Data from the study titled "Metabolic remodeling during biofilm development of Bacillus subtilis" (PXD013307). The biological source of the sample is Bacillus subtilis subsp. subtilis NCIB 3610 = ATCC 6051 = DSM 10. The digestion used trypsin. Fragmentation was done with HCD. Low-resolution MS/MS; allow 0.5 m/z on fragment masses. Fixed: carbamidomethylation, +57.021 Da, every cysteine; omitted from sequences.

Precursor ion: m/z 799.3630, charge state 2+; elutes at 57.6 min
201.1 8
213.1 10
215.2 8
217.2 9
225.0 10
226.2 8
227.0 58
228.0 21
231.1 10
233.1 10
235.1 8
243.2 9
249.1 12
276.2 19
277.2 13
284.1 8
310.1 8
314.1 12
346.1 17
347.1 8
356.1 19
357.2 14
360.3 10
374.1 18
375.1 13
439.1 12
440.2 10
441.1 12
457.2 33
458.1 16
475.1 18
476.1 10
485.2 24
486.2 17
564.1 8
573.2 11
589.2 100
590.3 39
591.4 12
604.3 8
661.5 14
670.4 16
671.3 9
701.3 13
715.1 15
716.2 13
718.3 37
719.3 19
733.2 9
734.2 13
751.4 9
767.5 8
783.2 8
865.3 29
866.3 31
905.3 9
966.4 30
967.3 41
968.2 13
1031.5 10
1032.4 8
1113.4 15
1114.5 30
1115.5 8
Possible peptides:
1. (-17.03)-QFPEFTFEPSETR	99%
Backbone bonds with an ion: 8 of 12 | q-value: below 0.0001 | Precursor neutral mass: 1596.711 Da
Fragment matches:
ion	m/z
a2	231.1
y2	276.2
b3	356.1
a4	457.2
b4	485.2
y5	589.2
y5 M+1	590.3
a5	604.3
y11^2	670.4
b6-H2O	715.1
y6	718.3
y6 M+1	719.3
b6	733.2
y7	865.3
y8	966.4
y9	1113.4